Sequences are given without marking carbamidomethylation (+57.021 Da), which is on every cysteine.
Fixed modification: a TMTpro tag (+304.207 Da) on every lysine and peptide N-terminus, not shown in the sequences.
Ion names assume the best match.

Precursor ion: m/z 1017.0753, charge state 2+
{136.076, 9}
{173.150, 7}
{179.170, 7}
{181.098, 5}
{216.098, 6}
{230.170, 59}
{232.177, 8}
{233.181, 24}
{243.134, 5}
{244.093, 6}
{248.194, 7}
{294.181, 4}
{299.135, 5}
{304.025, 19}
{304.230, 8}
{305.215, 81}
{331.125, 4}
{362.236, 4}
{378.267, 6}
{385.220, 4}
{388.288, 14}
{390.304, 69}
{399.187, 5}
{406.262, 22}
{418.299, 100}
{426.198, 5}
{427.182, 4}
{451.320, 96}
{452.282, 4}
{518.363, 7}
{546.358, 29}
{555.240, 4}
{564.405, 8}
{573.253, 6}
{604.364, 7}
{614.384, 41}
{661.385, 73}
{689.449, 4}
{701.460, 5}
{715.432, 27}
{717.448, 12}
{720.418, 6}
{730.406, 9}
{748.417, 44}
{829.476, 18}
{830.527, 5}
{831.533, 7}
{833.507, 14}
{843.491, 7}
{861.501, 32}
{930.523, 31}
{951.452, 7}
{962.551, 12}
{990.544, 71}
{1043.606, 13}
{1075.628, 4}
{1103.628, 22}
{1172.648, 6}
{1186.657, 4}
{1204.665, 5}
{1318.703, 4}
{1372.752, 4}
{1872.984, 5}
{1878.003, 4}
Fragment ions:
  451.320 y1 +K
  614.384 y2 +Y
  715.432 y3 +T
  829.476 y4 +N
  930.523 y5 +T
  1043.606 y6 +I
  1172.648 y7 +E
  418.299 b1 +I
  546.358 b2 +Q
  661.385 b3 +D
  748.417 b4 +S
  861.501 b5 +L
  990.544 b6 +E
  1103.628 b7 +I
  730.406 b4-H2O
  843.491 b5-H2O
  1186.657 b8-H2O
  390.304 a1
  518.363 a2
  720.418 a4
  833.507 a5
  962.551 a6
  1075.628 a7
  216.098 int TN
  243.134 int LE
  244.093 int QD
  331.125 int QDS
  136.076 Y immonium
  305.215 cleaved tag
Ranked matches:
- IQDSLEITNTYK (near certain, 99%)
PTMs: only the fixed ones
Elemental formula: C78[13C]14H151N17[15N]4O29
Error: +1.1 ppm
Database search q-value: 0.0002
Organism: Rattus norvegicus
Precursor neutral mass: 2032.136 Da

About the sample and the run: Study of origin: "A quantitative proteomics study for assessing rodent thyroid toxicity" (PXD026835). The sample originates from Rattus norvegicus. Conditions of this sample: strain: Wistar (RjHan:WI), male; material: liver; fraction: 1. enzyme=trypsin. Fragmentation: HCD; instrument: Q Exactive HF.